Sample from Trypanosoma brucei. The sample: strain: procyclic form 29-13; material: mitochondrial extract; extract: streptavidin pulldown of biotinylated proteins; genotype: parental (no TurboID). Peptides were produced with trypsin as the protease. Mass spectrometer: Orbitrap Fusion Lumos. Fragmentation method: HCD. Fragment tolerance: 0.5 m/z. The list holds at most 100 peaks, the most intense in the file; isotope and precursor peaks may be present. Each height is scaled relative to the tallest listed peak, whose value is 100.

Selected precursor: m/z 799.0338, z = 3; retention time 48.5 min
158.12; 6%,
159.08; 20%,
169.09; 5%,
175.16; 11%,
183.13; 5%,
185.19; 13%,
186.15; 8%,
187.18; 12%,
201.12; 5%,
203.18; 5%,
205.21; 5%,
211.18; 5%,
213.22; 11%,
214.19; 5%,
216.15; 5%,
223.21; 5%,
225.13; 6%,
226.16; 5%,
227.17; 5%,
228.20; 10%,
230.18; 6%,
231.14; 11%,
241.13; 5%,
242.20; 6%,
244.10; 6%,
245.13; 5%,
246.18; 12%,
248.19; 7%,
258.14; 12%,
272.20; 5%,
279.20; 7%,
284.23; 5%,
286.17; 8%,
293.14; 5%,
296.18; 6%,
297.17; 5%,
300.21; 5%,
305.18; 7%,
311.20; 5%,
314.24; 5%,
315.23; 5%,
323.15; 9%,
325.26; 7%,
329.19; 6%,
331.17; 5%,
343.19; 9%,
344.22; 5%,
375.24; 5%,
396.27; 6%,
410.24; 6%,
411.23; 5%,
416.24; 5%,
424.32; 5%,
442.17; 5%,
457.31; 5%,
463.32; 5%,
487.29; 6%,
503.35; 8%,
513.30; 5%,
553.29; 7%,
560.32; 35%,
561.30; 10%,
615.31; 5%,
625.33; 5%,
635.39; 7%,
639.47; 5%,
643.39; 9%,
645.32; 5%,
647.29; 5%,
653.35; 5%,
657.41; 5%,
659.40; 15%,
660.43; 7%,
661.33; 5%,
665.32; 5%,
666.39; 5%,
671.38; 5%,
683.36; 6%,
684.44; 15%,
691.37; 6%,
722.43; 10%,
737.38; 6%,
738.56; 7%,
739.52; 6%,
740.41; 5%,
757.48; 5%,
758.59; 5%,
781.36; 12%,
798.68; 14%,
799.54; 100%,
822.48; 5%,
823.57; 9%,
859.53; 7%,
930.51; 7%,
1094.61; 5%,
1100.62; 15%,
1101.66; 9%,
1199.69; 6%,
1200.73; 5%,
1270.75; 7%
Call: VWGYDEGSC(+57.02)AAVGLAHSC(+57.02)NITK
Posterior probability: 0.99
Modified residues: carbamidomethylation on C9 and carbamidomethylation on C18; Molecular formula: C102H155N29O34S2; Matched intensity: 20%; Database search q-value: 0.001; Source protein: Cilia- and flagella-associated protein 52 (Tb11.02.5550, Q384Q0); Location: 576-597
Fragment annotation:
m/z 159.08: imm(W)
m/z 230.18: y2-18
m/z 248.19: y2
m/z 258.14: a2
m/z 286.17: b2
m/z 315.23: a3
m/z 325.26: b3-18
m/z 343.19: b3
m/z 635.39: y5
m/z 671.38: y13^2
m/z 722.43: y6
m/z 823.57: y16^2
m/z 859.53: y7
m/z 930.51: y8
m/z 1100.62: y10
m/z 1101.66: y10 isotope
m/z 1199.69: y11
m/z 1200.73: y11 isotope
m/z 1270.75: y12